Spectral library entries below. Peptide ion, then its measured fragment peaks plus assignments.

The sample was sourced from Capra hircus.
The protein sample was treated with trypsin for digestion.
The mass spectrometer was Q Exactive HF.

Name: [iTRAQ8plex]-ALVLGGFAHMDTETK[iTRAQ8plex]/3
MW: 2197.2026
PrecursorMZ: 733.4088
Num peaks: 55
110.071 100 imm. H
110.080 7
136.076 9
139.087 7
141.093 11
145.101 10
147.109 14
149.117 7
157.097 4
159.105 10
163.112 8
165.119 5
171.077 5
171.110 5 int. LG
181.109 4
183.150 3
185.128 4
189.088 4
193.110 7
199.108 4
201.182 22
203.184 21
203.205 4
205.191 10
209.105 5
219.193 13
221.194 14
223.202 10
227.105 4
227.426 7
269.107 4 int. HM
304.226 6
305.209 12 cleaved tag
316.167 4
323.219 5
376.245 33 b1
384.136 6
451.316 18 y1
461.339 7 a2
489.334 25 b2
503.273 4
552.362 6 y2
560.404 7 a3
588.397 27 b3
681.419 4
701.484 11 b4
708.879 5 b11^2
758.506 6 b5
782.460 8 y4
815.524 25 b6
897.476 9 y5
934.604 12 a7
962.591 19 b7
1028.527 7 y6
1033.630 17 b8
Est. probability: 99%

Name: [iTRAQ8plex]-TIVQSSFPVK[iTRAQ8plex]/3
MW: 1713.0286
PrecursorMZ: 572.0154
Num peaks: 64
101.071 35 imm. Q
102.055 14
110.072 7
129.066 5
129.102 8
130.051 5
136.076 12
139.087 7
141.093 14
143.108 5
145.100 12
147.109 19
149.117 8
157.097 10
169.134 44 int. PV-CO
181.062 6
197.129 10 int. PV
198.088 11
199.072 5
201.182 28
203.184 27
205.191 12
215.120 6
219.193 30
221.194 21
223.201 13
227.418 12
228.135 10 int. VQ
231.125 6
251.170 7
259.094 12
267.110 10
305.114 8
305.209 21 cleaved tag
309.710 9
324.222 31 y3^2
362.228 8
388.245 29
406.255 49 b1
408.247 8
435.246 10
436.250 20
450.313 10
451.314 93 y1
475.317 8
491.348 12 a2
501.327 22 b2-H2O
518.346 8
519.341 100 b2
550.384 25 y2
590.414 14 a3
611.351 9
617.411 5
618.409 71 b3
634.404 6
635.401 15
646.437 5
647.435 59 y3
746.474 23 b4
794.510 5 y4
815.487 8 b5-H2O
884.508 11
892.537 6
902.526 18 b6-H2O
Est. probability: 99%

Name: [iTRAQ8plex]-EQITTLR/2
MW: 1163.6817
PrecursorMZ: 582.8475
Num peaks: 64
101.071 9 imm. Q
102.055 8 imm. E
110.071 49
112.087 14 imm. R-NH3
129.102 9
136.075 18
139.086 12
141.092 19
143.107 8
145.101 18
147.109 27
149.117 9
153.107 12
157.095 11
158.093 22 y1-NH3
159.104 20
163.112 16
165.118 12
175.119 96 y1
187.145 11 int. IT-CO
201.182 55
203.184 46
205.191 21
215.139 8 int. IT
219.193 22
221.194 24
223.201 11
258.107 12
271.177 24 y2-NH3
281.660 8
288.204 12 y2
305.208 14
323.219 12
344.127 8
389.249 11 y3
434.251 47 b1
451.309 9
461.300 10
490.299 25 y4
508.809 12
523.815 19
562.309 54 b2
573.836 8 precursor-H2O^2
603.379 18 y5
675.394 18 b3
714.422 12 y6-NH3
731.442 34 y6
732.431 8
758.431 9 b4-H2O
776.443 12 b4
816.462 13
842.465 15
859.490 12 b5-H2O
860.480 100 b5-NH3
877.491 8 b5
944.495 11
946.500 13
962.546 8
1000.574 11
1004.569 8
1016.576 22
1018.581 36
1022.584 38
1024.595 22
Est. probability: 99%

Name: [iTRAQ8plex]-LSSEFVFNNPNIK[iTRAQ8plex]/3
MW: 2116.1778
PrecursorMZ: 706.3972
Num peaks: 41
110.071 80
110.938 13
136.076 19
139.087 16
141.093 24
143.108 13
145.100 20
147.109 37
149.116 15
159.104 13
170.956 18
171.072 15
175.119 13
195.076 19
201.182 51
202.183 12
203.183 38
205.190 16
212.104 42
219.192 55
221.195 32
223.201 19
227.418 25
305.206 36
359.132 17
418.294 55 b1
421.419 13
428.245 15
451.313 74 y1
535.854 14
564.397 32 y2
592.351 13 b3
661.412 14 y3-NH3
678.454 18
721.400 94 b4
775.494 39 y4
807.058 15
840.480 16
868.463 100 b5
967.529 35 b6
1989.387 13
Est. probability: 99%